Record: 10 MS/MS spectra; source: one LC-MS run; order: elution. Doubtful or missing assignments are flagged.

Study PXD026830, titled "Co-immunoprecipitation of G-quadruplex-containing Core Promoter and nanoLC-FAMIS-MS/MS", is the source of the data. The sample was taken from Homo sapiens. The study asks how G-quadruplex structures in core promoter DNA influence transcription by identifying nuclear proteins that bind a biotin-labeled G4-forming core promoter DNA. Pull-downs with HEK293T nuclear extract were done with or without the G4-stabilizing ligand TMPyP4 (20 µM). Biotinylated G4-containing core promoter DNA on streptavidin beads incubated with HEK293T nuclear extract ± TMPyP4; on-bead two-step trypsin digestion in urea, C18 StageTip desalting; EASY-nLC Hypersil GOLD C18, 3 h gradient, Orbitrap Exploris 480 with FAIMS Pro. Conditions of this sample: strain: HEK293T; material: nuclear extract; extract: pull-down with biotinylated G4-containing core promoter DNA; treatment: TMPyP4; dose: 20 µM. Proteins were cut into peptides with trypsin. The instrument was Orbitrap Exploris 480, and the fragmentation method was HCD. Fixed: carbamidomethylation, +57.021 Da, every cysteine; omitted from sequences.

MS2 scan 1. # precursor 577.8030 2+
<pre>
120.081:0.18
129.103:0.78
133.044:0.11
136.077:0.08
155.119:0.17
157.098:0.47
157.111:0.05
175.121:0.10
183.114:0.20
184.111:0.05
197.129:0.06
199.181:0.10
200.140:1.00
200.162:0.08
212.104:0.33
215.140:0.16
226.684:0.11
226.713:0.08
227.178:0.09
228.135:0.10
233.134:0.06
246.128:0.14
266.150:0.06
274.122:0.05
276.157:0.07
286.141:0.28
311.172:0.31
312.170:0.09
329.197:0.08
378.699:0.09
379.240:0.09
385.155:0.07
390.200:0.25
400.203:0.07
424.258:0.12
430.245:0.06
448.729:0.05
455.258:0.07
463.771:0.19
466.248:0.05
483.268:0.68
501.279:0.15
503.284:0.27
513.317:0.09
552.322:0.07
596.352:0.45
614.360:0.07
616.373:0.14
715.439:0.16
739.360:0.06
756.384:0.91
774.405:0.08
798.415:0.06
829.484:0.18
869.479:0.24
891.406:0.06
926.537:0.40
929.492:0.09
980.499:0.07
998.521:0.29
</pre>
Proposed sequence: none found
Neutral mass: 1153.591 Da

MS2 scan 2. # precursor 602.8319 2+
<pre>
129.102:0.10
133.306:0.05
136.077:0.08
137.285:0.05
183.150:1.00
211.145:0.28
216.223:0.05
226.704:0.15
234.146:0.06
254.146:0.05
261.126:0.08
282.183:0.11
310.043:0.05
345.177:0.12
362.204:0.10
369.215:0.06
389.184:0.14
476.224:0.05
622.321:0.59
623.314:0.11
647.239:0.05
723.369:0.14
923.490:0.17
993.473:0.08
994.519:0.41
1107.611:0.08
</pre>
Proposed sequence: PIASLTPYQSK
Confidence: 99%
Monoisotopic mass: 1203.6499 Da
Error: -0.6 ppm
Share of listed intensity explained: 84%
Organism: Homo sapiens
Neutral mass: 1203.649 Da
Order not shown by the fragments: P7-Y8, S10-K11
Assignments:
129.102 y_1-H2O
136.077 imm Y
183.150 a_2
211.145 b_2
234.146 y_2
261.126 int PY
282.183 b_3
345.177 y_3-NH3
362.204 y_3
369.215 b_4
389.184 int PYQ
622.321 y_5
723.369 y_6
923.490 y_8
994.519 y_9
1107.611 y_10

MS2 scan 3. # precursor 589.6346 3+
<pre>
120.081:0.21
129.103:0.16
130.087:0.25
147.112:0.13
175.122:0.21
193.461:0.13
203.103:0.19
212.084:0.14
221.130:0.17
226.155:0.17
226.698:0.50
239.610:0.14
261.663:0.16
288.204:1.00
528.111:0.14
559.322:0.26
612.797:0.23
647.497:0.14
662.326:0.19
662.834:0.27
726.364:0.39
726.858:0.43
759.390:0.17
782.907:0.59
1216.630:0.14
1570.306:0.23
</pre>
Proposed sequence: TTLQVDTLNAELAAER, carrying a sodium ion in place of a proton (+21.982 Da) at an undetermined site
Confidence: 40%
Neutral mass: 1765.882 Da
Assignments:
175.122 y_1
203.103 b_2
559.322 y_5
612.797 y_11 2+
662.326 y_12 2+
726.364 y_13 2+
759.390 y_7
782.907 y_14 2+

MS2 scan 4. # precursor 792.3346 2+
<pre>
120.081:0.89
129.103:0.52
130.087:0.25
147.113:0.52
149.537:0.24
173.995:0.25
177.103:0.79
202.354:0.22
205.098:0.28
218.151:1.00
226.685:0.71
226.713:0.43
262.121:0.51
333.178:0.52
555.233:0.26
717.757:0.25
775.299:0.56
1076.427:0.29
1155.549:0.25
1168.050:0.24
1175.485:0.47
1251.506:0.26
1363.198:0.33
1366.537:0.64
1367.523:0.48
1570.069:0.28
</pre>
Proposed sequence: GFGFVDFNSEEDAK and a sodium ion in place of a proton (+21.982 Da), position not fixed by the fragments
Confidence: 90%
Organism: Homo sapiens
Neutral mass: 1582.655 Da
Assignments:
120.081 imm F
129.103 y_1-H2O
130.087 y_1-NH3
147.113 y_1
177.103 a_2
205.098 b_2
218.151 y_2
262.121 b_3
333.178 y_3
775.299 y_7-NH3
1076.427 y_9
1175.485 y_10
1251.506 b_11
1366.537 b_12

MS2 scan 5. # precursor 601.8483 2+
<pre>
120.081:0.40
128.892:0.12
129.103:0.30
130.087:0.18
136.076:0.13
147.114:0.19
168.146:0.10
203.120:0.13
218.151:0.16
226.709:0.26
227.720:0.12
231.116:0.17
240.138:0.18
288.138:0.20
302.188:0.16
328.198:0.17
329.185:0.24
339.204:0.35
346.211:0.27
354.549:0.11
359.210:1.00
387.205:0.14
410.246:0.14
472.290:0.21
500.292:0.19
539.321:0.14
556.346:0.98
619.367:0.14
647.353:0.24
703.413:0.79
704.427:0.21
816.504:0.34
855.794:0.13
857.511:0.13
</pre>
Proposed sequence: GVT[-18.0106]FLFPIQAK
Confidence: 80%
Neutral mass: 1201.682 Da
Assignments:
120.081 imm F
129.103 a_2
130.087 y_1-NH3
147.114 y_1
203.120 int T[-18.0106]F-CO
218.151 y_2
231.116 int T[-18.0106]F
240.138 b_3
328.198 y_3-H2O
329.185 y_3-NH3
339.204 int PIQ
346.211 y_3
359.210 a_4
387.205 b_4
410.246 int PIQA
500.292 b_5
539.321 y_5-NH3
556.346 y_5
619.367 a_6
647.353 b_6
703.413 y_6
816.504 y_7
857.511 b_8

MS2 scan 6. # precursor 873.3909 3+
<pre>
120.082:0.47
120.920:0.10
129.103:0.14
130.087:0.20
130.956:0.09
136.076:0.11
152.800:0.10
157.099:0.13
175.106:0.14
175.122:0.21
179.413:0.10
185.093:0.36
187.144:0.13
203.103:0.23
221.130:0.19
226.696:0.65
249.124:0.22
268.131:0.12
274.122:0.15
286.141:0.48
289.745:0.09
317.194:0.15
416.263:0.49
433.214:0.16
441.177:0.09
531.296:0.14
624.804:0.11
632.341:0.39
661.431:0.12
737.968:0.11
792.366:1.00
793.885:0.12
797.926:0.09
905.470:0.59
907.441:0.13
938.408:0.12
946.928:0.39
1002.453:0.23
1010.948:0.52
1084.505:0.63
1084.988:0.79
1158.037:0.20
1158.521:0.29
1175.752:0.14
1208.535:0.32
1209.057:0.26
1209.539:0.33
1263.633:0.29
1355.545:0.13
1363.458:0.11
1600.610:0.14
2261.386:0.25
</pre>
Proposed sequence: TTTFFQFCNADSGTLLCTDVAAR + a sodium ion in place of a proton (+21.982 Da) (site open)
Confidence: 90%
Organism: Homo sapiens
Neutral mass: 2617.151 Da
Assignments:
120.082 imm F
175.106 a_2
175.122 y_1
185.093 b_2-H2O
203.103 b_2
221.130 int TF-CO
249.124 int TF
274.122 int LC
286.141 b_3-H2O
317.194 y_3
416.263 y_4
433.214 b_4-H2O
531.296 y_5
632.341 y_6
792.366 y_7
938.408 y_17-NH3 2+
946.928 y_17 2+
1010.948 y_18 2+
1208.535 y_21 2+
1263.633 y_12
1355.545 b_11
1600.610 b_14

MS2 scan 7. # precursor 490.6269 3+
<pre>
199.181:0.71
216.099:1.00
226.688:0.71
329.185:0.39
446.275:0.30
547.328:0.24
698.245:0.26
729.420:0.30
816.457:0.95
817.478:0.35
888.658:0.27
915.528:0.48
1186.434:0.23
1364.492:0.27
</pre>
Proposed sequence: LISQIVSS[-18.0106]ITASLR
Confidence: 35%
Neutral mass: 1468.859 Da
Assignments:
199.181 a_2
216.099 int SQ
329.185 int ISQ
446.275 y_4
547.328 y_5
729.420 y_7
816.457 y_8
915.528 y_9

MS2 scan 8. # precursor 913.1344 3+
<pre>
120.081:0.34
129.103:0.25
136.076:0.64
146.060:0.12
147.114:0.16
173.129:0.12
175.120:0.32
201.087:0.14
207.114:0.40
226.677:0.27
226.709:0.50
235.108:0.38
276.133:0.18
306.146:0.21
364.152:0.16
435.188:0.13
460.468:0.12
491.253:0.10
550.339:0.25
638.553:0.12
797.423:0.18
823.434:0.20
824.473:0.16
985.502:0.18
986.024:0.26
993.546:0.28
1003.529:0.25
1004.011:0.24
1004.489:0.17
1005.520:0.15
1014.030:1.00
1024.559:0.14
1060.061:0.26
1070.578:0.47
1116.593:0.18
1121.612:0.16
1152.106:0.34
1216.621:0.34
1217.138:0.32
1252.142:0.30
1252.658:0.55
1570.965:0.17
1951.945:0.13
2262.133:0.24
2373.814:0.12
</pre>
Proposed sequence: no reliable match
Neutral mass: 2736.381 Da

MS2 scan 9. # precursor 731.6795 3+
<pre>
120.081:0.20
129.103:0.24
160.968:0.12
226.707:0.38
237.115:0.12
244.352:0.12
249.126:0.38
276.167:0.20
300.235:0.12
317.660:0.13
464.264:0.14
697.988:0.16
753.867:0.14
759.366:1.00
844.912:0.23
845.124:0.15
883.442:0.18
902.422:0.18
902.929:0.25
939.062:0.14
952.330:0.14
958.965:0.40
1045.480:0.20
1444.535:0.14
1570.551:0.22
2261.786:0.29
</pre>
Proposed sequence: EFLDFFWDIAKPEQETR with a sodium ion in place of a proton (+21.982 Da) (unlocalised)
Confidence: 40%
Neutral mass: 2192.017 Da
Assignments:
120.081 imm F
249.126 a_2
276.167 y_2
759.366 y_6
844.912 y_13 2+
902.422 y_14 2+
902.929 y_14 2+ iso1
958.965 y_15 2+

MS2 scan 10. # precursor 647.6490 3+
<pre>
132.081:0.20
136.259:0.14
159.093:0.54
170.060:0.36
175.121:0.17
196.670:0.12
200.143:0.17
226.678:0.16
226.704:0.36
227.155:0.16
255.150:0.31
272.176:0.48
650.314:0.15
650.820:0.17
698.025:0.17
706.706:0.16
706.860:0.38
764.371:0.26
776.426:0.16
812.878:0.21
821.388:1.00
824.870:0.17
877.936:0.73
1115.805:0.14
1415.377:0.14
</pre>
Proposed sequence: WLNDLLCLDCLNITR with a sodium ion in place of a proton (+21.982 Da) (unlocalised)
Confidence: 40%
Neutral mass: 1939.925 Da
Assignments:
159.093 imm W
175.121 y_1
272.176 a_2
650.314 y_10 2+
650.820 y_10 2+ iso1
706.860 y_11 2+
764.371 y_12 2+
776.426 y_6
812.878 y_13-NH3 2+
821.388 y_13 2+
877.936 y_14 2+